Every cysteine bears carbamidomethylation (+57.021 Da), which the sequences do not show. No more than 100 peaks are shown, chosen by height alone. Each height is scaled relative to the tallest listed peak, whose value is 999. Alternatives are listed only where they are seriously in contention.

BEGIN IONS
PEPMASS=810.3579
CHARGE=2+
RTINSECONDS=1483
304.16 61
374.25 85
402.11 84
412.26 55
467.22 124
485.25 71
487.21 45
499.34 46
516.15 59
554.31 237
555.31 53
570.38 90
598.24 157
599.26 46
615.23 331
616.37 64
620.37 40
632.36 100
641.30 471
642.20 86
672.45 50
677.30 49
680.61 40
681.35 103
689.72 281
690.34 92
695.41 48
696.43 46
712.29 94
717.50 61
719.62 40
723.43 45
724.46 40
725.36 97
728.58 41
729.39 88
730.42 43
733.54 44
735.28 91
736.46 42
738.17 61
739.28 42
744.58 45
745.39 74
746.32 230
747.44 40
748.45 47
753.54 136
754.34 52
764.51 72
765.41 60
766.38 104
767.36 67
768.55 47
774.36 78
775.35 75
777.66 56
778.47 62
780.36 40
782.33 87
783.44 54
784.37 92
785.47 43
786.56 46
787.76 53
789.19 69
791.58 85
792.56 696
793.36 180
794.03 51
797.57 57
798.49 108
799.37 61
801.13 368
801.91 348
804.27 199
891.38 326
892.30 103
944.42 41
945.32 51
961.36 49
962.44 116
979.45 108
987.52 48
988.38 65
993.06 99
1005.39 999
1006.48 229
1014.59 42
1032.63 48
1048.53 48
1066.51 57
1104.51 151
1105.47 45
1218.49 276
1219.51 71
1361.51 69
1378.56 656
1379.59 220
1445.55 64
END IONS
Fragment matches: y2 = 304.16, y3 = 467.22, y4 = 554.31, y5 = 641.30, y6 = 804.27, y7 = 891.38, y8 = 1005.39, y9 = 1104.51, y10 = 1218.49, y11 = 1378.56, y11(2+) = 689.72, b3 = 402.11, b4 = 516.15, b5 = 615.23, b6 = 729.39, b8 = 979.45, b9 = 1066.51, b12 = 1445.55, y8-NH3 = 988.38, y11-NH3 = 1361.51, b4-NH3 = 499.34, b5-NH3 = 598.24, b6-NH3 = 712.29, b8-H2O = 961.36, b8-NH3 = 962.44, b9-H2O = 1048.53, a3 = 374.25, prec-H2O(2+) = 801.13, y4+i = 555.31, b5-NH3+i = 599.26, b5+i = 616.37, y5+i = 642.20, b6+i = 730.42, y7+i = 892.30, y8+i = 1006.48, y9+i = 1105.47, y10+i = 1219.51, y11+i = 1379.59
Suggested sequence: LQCNVNSYSSYER, probability 0.99
PTMs: only the fixed ones; Monoisotopic mass: 1618.7046 Da; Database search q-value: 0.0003; Observed mass: 1618.701 Da; Peptide ends: one end was not made by the enzyme; Order not shown by the fragments: L1-Q2

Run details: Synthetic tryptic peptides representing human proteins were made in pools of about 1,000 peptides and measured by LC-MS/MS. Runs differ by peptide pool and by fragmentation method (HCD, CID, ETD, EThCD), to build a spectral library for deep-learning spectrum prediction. The sample: run type: standard; material: synthetic tryptic peptide pool. MS instrument: Orbitrap Fusion ETD | fragmentation: CID. Expect fragment mass errors of up to 0.5 m/z. The sample consists of synthetic peptides.